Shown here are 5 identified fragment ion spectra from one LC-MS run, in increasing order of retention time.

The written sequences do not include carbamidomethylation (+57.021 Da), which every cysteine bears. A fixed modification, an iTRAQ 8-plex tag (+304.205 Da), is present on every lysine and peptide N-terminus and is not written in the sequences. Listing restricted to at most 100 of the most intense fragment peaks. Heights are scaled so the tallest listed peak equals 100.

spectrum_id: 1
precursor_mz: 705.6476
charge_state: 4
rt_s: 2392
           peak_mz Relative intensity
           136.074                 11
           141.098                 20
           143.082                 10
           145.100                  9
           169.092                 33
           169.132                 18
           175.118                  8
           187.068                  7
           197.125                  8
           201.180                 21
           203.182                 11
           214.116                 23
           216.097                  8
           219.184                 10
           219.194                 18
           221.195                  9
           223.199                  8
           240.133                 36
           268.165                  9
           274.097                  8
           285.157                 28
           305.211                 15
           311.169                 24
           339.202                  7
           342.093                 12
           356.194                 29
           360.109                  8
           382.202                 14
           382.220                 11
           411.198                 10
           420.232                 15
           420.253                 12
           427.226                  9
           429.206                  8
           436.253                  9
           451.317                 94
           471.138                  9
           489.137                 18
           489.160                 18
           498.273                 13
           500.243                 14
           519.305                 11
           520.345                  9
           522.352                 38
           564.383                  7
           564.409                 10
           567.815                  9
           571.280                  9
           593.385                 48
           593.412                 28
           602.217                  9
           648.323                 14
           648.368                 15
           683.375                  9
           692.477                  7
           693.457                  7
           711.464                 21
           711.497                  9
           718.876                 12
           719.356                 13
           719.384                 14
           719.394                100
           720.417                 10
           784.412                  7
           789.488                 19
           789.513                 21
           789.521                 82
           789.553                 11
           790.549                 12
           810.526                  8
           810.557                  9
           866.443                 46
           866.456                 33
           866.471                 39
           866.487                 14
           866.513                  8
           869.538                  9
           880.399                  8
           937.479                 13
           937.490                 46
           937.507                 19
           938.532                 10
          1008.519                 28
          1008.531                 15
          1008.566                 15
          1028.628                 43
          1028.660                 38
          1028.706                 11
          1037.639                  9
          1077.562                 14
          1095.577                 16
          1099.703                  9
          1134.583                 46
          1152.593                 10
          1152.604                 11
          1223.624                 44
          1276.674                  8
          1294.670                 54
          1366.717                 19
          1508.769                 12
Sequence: DVEAFAASGAAAAAAAAAPAAPVAAK [99%]
Precursor mass error: +6.2 ppm | Organism: Arachis hypogaea
Interpreted peaks: 451.317 y1; 522.352 y2; 593.385 y3; 789.513 y5; 1028.628 y8; 420.232 b1; 519.305 b2; 719.384 b4; 866.456 b5; 937.490 b6; 1008.531 b7; 1095.577 b8; 1152.593 b9; 1223.624 b10; 1294.670 b11; 1077.562 b8-H2O; 1134.583 b9-H2O; 214.116 internal AAA; 216.097 internal ASG; 240.133 internal AAP; 268.165 internal APV; 285.157 internal AAAA; 311.169 internal AAAP; 339.202 internal AAPV; 436.253 internal PAAPV; 305.211 whole tag

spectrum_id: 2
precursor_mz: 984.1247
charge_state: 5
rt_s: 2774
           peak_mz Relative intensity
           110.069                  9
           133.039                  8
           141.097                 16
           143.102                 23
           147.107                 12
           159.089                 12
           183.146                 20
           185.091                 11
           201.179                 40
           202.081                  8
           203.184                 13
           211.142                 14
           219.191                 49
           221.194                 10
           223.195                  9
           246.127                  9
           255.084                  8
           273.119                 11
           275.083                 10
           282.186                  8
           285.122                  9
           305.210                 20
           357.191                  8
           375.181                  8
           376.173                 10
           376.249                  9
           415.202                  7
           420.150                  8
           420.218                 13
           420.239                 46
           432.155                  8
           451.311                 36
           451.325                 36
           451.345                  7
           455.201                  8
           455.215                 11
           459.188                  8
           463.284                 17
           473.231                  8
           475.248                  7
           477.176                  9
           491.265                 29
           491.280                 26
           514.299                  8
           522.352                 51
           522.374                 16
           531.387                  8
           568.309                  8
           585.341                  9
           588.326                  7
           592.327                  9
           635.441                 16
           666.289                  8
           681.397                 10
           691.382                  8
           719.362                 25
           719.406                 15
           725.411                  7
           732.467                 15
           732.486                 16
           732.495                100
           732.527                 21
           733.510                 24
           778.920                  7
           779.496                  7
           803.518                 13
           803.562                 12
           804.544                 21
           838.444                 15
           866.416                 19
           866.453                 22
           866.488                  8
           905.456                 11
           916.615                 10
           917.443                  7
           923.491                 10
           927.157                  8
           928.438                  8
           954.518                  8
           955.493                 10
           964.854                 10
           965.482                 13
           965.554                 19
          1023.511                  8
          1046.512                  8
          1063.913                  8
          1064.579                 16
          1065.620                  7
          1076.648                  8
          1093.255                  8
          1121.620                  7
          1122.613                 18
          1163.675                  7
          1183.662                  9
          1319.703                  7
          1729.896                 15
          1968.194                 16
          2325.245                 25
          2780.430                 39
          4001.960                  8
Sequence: DAPMFVVGVNEHEYKPELDIISNASCTTNCLAPLAK [90%]
Precursor mass error: +11.1 ppm
Interpreted peaks: 451.325 y1; 522.352 y2; 635.441 y3; 732.495 y4; 803.518 y5; 916.615 y6; 1076.648 y7; 420.239 b1; 491.280 b2; 588.326 b3; 719.362 b4; 866.453 b5; 1064.579 b7; 2325.245 b15; 927.157 b19^3; 964.854 b20^3; 1093.255 b24^3; 463.284 a2; 691.382 a4; 838.444 a5; 273.119 internal SNA; 376.173 internal PMF; 455.215 internal PELD; 477.176 internal CTTN; 110.069 immonium H

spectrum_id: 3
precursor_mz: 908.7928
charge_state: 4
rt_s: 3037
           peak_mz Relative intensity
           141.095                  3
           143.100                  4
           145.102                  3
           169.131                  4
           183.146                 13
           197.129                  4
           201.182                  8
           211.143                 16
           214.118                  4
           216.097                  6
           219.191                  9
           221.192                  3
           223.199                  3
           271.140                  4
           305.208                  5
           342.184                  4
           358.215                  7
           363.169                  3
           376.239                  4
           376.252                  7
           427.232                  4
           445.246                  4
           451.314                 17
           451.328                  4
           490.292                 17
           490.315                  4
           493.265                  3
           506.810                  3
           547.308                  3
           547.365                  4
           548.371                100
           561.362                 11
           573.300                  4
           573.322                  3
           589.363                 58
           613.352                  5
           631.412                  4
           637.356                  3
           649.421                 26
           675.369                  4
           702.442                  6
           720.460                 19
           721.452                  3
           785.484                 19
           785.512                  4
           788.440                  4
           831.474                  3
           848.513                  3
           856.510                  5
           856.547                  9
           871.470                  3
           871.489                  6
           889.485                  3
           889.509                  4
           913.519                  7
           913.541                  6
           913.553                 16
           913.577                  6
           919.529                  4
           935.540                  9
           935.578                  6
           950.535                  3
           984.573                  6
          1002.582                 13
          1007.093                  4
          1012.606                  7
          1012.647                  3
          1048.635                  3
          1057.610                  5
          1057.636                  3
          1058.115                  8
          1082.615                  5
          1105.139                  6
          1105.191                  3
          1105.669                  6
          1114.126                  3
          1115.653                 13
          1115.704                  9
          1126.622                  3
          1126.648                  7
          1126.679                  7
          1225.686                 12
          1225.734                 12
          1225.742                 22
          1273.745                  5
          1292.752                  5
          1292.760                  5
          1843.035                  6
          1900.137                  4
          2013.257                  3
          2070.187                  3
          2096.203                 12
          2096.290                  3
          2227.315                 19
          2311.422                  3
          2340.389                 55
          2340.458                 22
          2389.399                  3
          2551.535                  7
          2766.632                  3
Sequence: ANVPVAGVNVPVVGGHAGITILPLFSQATPK [99%]
Precursor mass error: +9.5 ppm | Organism: Arachis hypogaea
Interpreted peaks: 451.314 y1; 548.371 y2; 649.421 y3; 720.460 y4; 848.513 y5; 935.540 y6; 1082.615 y7; 1292.752 y9; 376.252 b1; 490.292 b2; 589.363 b3; 785.484 b5; 856.510 b6; 913.541 b7; 1012.606 b8; 1126.648 b9; 1225.734 b10; 1843.035 b17; 950.535 b18^2; 1007.093 b19^2; 1057.610 b20^2; 2227.315 b21; 1114.126 b21^2; 2340.389 b22; 631.412 y3-H2O; 702.442 y4-H2O; 831.474 y5-NH3; 2389.399 y21-H2O; 913.519 b17-NH3^2; 2096.203 b20-H2O; 1105.139 b21-H2O^2; 2766.632 b26-H2O; 561.362 a3; 197.129 internal VP; 211.143 internal LP; 214.118 internal NV; 216.097 internal SQ; 271.140 internal GVN; 358.215 internal PLF; 363.169 internal FSQ; 445.246 internal PLFS; 573.300 internal PLFSQ; 1058.115 b20^2 iso1

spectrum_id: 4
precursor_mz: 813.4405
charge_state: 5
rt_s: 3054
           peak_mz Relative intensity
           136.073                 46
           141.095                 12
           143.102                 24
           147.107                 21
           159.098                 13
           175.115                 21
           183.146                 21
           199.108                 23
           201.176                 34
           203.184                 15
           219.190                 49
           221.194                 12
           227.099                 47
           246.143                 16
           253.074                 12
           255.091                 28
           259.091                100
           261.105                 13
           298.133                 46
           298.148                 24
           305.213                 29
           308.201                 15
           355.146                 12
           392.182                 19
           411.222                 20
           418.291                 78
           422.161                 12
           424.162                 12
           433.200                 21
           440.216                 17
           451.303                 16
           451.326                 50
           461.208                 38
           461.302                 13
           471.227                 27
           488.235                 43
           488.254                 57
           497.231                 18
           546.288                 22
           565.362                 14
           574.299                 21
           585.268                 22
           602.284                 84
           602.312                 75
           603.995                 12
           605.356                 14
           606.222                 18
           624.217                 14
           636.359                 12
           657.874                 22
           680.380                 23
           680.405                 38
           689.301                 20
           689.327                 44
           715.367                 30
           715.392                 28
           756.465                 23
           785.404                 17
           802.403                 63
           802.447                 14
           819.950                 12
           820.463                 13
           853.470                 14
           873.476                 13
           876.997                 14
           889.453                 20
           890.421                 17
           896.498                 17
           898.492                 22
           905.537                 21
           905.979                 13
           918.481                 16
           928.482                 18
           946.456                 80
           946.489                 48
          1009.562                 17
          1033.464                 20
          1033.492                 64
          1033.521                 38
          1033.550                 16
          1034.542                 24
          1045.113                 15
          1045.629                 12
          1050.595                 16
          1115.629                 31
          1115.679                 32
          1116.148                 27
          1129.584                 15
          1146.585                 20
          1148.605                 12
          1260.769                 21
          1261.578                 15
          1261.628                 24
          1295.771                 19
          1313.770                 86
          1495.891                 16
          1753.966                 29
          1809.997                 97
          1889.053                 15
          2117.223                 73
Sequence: IFNGSGKPIDNGPPILPEAYLDISGSSINPSER [90%]
Precursor mass error: +3.4 ppm
Interpreted peaks: 488.254 y4; 602.284 y5; 715.367 y6; 802.403 y7; 889.453 y8; 946.456 y9; 1033.492 y10; 1146.585 y11; 1261.578 y12; 418.291 b1; 565.362 b2; 471.227 y4-NH3; 585.268 y5-NH3; 1295.771 b7-NH3; 896.498 b12-NH3^2; 1889.053 b13-NH3; 392.182 internal YLD; 411.222 internal LPEA; 440.216 internal PIDN; 497.231 internal PIDNG; 136.073 immonium Y; 305.213 whole tag

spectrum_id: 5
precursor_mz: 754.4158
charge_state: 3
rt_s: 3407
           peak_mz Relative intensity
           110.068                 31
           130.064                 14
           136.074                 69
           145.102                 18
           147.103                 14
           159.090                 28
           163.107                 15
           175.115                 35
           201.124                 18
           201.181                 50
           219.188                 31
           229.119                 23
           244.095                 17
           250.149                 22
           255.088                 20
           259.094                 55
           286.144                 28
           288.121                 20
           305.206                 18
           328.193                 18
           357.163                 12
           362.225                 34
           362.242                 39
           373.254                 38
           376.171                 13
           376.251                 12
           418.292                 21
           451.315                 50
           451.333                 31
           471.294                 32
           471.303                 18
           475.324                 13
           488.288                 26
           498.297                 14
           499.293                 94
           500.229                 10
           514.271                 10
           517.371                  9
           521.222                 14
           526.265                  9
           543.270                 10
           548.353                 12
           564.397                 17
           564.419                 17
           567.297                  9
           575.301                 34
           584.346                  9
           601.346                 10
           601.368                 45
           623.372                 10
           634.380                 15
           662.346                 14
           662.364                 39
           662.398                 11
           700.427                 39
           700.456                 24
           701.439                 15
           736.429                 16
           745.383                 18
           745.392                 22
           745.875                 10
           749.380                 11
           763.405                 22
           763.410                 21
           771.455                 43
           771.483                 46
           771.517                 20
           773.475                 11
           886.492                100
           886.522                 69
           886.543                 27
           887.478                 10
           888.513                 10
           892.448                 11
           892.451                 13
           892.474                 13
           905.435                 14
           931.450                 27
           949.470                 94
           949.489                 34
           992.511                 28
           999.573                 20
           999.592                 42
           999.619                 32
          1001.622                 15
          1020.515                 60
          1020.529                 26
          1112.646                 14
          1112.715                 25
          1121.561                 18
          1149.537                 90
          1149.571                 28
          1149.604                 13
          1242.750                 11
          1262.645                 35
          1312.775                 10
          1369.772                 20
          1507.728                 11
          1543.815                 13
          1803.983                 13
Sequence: GHYTEGAELIDAVLDVVR [99%]
Precursor mass error: +11.0 ppm | Organism: Arachis hypogaea
Interpreted peaks: 373.254 y3; 488.288 y4; 601.368 y5; 700.427 y6; 771.483 y7; 886.492 y8; 999.592 y9; 1112.646 y10; 1369.772 y13; 499.293 b2; 250.149 b2^2; 662.364 b3; 763.405 b4; 892.448 b5; 949.470 b6; 1020.515 b7; 1149.537 b8; 1262.645 b9; 745.875 b11^2; 887.478 b14^2; 584.346 y5-NH3; 745.392 b4-H2O; 931.450 b6-H2O; 471.294 a2; 992.511 a7; 1121.561 a8; 288.121 internal TEG; 136.074 immonium Y

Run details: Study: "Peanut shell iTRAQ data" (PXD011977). Species: Arachis hypogaea. Recorded for this sample: run type: fraction series; material: shell; extract: high-pH reversed-phase peptide fraction; itraq channels: mixed treatment conditions. Proteins were cut into peptides with trypsin. The data come from TripleTOF 5600.